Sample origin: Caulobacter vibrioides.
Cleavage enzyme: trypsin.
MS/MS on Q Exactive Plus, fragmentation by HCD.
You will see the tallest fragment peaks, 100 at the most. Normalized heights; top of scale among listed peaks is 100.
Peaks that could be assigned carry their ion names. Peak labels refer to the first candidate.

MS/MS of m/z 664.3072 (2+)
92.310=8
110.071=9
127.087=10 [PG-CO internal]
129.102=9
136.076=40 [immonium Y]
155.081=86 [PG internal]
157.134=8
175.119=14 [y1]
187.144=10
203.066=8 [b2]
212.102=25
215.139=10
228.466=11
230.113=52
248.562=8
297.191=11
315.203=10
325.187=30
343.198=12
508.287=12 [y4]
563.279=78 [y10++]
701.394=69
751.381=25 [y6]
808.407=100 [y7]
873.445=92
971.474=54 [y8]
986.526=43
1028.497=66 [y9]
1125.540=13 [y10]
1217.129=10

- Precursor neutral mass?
  1326.600 Da, from (m/z − 1.00728) × 2.

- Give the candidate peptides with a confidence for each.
  1) SDPGYGGWAYVR, probability 0.99
Another precursor seems to contribute: GATLIGDGPSALTR/2 at m/z 664.86, with 230.113 -> b3, 343.198 -> b4, 701.394 -> y7, 873.445 -> y9, 986.526 -> y10